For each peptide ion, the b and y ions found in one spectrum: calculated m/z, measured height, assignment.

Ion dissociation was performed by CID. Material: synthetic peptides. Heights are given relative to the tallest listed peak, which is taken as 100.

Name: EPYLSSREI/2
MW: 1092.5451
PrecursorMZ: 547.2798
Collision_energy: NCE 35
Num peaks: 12
261.145 2 y2
352.701 1 y6²⁺
417.246 11 y3
434.232 30 y7²⁺
481.733 47 b8²⁺
482.759 2 y8²⁺
503.250 2 b4
504.278 50 y4
591.310 100 y5
704.394 17 y6
867.457 5 y7
962.458 3 b8

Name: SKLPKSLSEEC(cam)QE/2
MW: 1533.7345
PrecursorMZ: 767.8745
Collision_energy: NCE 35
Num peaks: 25
216.134 3 b2
276.119 4 y2
329.218 22 b3
426.271 4 b4
436.150 14 y3
554.366 13 b5
555.243 2 y9²⁺
565.192 11 y4
603.769 7 y10²⁺
630.319 5 b11²⁺
641.398 5 b6
660.311 22 y11²⁺
694.235 62 y5
724.359 14 y12²⁺
754.482 24 b7
781.267 8 y6
841.514 8 b8
894.351 6 y7
970.557 24 b9
981.383 15 y8
1099.599 29 b10
1109.478 4 y9
1206.531 100 y10
1259.630 13 b11
1319.615 27 y11

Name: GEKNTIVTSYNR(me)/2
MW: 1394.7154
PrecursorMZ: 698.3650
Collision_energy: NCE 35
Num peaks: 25
303.178 10 y2
315.166 5 b3
422.232 3 b8²⁺
429.209 13 b4
466.241 9 y3
484.264 2 y8²⁺
530.257 12 b5
541.285 1 y9²⁺
547.280 2 b10²⁺
553.273 28 y4
604.301 1 b11²⁺
605.333 36 y10²⁺
643.341 41 b6
654.321 70 y5
669.854 33 y11²⁺
742.409 24 b7
753.389 100 y6
843.457 9 b8
866.473 38 y7
930.489 3 b9
967.521 35 y8
1081.564 50 y9
1093.552 3 b10
1207.595 5 b11
1209.659 6 y10

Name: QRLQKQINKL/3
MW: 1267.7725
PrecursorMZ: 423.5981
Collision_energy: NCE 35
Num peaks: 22
132.102 5 y1
260.197 6 y2
263.658 2 b4²⁺
285.167 4 b2
308.195 6 y5²⁺
327.706 11 b5²⁺
372.242 9 y6²⁺
374.240 44 y3
391.735 15 b6²⁺
398.251 3 b3
448.277 6 b7²⁺
487.324 23 y4
492.814 3 y8²⁺
505.299 10 b8²⁺
526.310 20 b4
569.346 100 b9²⁺
570.864 14 y9²⁺
615.382 12 y5
654.405 25 b5
743.477 2 y6
782.463 1 b6
895.547 2 b7

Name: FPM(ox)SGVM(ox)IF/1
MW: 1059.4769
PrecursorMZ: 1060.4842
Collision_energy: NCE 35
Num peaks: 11
392.164 3 b3
426.206 5 y3
479.196 5 b4
525.274 1 y4
536.217 5 b5
635.286 37 b6
669.328 9 y6
782.321 26 b7
816.363 19 y7
895.405 100 b8
913.416 15 y8

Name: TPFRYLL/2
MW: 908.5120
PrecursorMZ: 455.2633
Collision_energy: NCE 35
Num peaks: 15
132.102 5 y1
199.108 11 b2
245.186 6 y2
333.174 6 b5²⁺
346.176 3 b3
356.213 6 y5²⁺
389.716 79 b6²⁺
404.739 100 y6²⁺
408.249 3 y3
502.277 7 b4
564.350 11 y4
665.341 10 b5
711.419 41 y5
778.425 45 b6
808.472 7 y6

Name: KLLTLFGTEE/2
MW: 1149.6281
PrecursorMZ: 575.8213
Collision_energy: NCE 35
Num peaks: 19
242.186 5 b2
277.103 12 y2
355.270 29 b3
358.739 2 b6²⁺
378.151 6 y3
387.250 2 b7²⁺
435.172 46 y4
437.773 11 b8²⁺
456.318 30 b4
502.295 13 b9²⁺
569.402 29 b5
582.241 21 y5
695.325 28 y6
716.471 100 b6
773.492 12 b7
796.372 44 y7
874.540 41 b8
909.456 10 y8
1003.582 60 b9

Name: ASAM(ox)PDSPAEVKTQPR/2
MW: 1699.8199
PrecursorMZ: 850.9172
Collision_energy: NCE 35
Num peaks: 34
272.172 13 y2
377.149 30 b4
400.230 6 y3
464.764 1 y8²⁺
474.202 2 b5
501.278 28 y4
513.291 4 y9²⁺
556.807 22 y10²⁺
589.229 27 b6
600.782 2 b12²⁺
614.320 1 y11²⁺
629.373 33 y5
651.306 3 b13²⁺
662.846 80 y12²⁺
676.261 3 b7
715.335 4 b14²⁺
728.441 43 y6
736.364 40 y13²⁺
763.861 4 b15²⁺
771.883 39 y14²⁺
773.313 7 b8
815.399 20 y15²⁺
844.351 3 b9
857.484 5 y7
928.521 3 y8
973.393 7 b10
1025.574 72 y9
1072.462 5 b11
1112.606 84 y10
1200.557 4 b12
1227.633 6 y11
1301.604 2 b13
1324.686 100 y12
1429.663 19 b14